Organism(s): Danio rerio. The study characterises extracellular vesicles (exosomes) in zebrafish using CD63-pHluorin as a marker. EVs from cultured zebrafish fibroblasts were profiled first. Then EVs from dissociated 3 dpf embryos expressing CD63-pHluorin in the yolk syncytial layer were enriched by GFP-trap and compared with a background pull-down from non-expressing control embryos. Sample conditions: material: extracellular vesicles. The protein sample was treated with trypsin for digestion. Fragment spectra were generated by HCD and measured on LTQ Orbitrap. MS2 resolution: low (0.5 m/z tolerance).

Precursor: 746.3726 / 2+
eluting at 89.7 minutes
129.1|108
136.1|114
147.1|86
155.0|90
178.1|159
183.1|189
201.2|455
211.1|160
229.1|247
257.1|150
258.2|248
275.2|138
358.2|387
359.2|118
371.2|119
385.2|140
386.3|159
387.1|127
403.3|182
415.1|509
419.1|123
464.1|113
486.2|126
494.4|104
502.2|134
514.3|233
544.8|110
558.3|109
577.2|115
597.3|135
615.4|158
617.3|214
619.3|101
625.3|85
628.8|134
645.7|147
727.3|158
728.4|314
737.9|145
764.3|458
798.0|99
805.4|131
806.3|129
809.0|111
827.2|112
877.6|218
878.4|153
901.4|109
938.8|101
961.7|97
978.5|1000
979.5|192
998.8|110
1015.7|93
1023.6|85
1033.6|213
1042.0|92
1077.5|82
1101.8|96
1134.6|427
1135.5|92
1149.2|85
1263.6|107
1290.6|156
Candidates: {"(ac)-DAEGVTLFDVQQK": 0.90}
Mods: acetylation on the N-terminus
Precursor mass error: +3.6 ppm
Intensity explained: 64%
Protein match: Coatomer subunit alpha (copa, Q6DRK5)
Location: 468-480
Stretches of unproven order: D1-A2
Identified fragments:
978.5  y8
415.1  b4
764.3  y6
201.2  a2
1134.6  y10
358.2  b3
728.4  b7
258.2  y2-NH3
229.1  b2
514.3  b5
877.6  y7
617.3  y5
979.5  y8 M+1
403.3  y3
211.1  b2-H2O
386.3  y3-NH3
615.4  b6
878.4  y7 M+1
257.1  y2-H2O
385.2  y3-H2O
275.2  y2
597.3  b6-H2O
502.2  y4
486.2  a5
359.2  b3 M+1
129.1  y1-H2O
1263.6  y11
1135.5  y10 M+1
147.1  y1
1077.5  y9